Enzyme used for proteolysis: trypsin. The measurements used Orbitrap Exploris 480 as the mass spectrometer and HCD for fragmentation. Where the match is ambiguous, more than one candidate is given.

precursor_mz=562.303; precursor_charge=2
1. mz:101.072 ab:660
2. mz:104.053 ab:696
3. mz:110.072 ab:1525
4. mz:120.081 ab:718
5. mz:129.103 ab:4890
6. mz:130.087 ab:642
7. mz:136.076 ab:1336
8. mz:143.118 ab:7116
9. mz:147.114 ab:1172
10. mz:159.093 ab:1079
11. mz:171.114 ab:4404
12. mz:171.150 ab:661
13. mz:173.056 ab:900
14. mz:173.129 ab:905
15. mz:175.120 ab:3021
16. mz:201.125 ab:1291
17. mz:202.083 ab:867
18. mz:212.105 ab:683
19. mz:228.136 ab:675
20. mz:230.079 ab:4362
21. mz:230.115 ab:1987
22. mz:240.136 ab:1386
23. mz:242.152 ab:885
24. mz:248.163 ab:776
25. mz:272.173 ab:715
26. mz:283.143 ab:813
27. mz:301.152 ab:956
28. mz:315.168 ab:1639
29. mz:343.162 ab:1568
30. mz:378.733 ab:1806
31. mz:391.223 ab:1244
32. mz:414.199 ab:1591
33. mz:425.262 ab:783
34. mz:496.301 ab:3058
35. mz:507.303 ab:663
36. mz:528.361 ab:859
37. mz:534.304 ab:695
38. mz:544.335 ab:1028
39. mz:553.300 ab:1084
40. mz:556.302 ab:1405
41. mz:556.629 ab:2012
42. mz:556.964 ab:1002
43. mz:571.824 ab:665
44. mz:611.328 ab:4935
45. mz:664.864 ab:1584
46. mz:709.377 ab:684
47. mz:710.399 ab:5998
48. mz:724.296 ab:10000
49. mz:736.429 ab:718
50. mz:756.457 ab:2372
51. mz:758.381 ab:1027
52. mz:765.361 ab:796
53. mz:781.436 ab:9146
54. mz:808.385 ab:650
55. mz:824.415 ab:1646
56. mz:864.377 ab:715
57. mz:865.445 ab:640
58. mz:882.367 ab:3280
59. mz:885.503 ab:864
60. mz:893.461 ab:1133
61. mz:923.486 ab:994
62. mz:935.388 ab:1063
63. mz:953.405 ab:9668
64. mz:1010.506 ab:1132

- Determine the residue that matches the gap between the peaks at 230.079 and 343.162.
  Taking the difference yields 113.083, in agreement with leucine or isoleucine (L/I), residue mass 113.084.

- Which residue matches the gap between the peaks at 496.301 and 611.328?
  The residue matching the gap of 115.027 is aspartate (D), residue mass 115.027.

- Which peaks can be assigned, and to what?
  110.072 = H immonium; 173.056 = b2; 175.120 = y1; 202.083 = a3; 228.136 = int. GGL; 230.079 = b3; 242.152 = int. GLA; 315.168 = a4; 343.162 = b4; 391.223 = y7^2; 414.199 = b5; 425.262 = y3; 496.301 = y4; 553.300 = precursor-H2O^2; 611.328 = y5; 710.399 = y6; 781.436 = y7

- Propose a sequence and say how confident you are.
  DGGLAVDAHLR (99%)

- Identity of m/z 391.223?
  m/z 391.223, ion y7^2, the last 7 residues (AVDAHLR), charge 2+.

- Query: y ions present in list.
  y1, y3, y4, y5, y6 and y7.

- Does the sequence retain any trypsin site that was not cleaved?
  No, none.

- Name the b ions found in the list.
  b2, b3, b4 and b5.